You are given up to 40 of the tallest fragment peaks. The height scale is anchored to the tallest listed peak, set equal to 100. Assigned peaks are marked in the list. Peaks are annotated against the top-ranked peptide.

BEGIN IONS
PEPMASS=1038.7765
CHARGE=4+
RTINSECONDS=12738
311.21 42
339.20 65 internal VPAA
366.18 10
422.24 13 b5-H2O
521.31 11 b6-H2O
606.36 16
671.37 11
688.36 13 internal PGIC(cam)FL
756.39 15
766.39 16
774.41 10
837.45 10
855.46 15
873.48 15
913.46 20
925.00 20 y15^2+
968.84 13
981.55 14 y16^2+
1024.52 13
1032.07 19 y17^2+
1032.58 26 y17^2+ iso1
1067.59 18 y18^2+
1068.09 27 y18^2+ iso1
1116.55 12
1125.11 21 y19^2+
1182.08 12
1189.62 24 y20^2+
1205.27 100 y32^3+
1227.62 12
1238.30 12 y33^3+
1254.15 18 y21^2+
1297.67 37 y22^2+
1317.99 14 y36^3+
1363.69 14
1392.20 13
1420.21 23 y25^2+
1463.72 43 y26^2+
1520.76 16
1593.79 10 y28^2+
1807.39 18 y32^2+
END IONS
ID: TVPAAVPGIC(cam)FLSGGMSEEDATLNLNAINRC(cam)PLPRPWK
Estimated probability: 90%
Mods: carbamidomethylation on C10 and carbamidomethylation on C31 | Precursor mass error: +0.3 ppm | Share of listed intensity explained: 66% | Backbone bonds with an ion: 14 of 37 | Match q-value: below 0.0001 | Organism: Mus musculus | Residues whose order the peaks leave open: T1-V2, P3-A5, P7-C10, F11-L12, G14-M16, N24-K38

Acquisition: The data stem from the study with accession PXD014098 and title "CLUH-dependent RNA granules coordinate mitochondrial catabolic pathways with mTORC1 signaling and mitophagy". This one is from Mus musculus. The proteins underwent trypsin digestion. The instrument in this experiment was Q Exactive; ions were fragmented by HCD.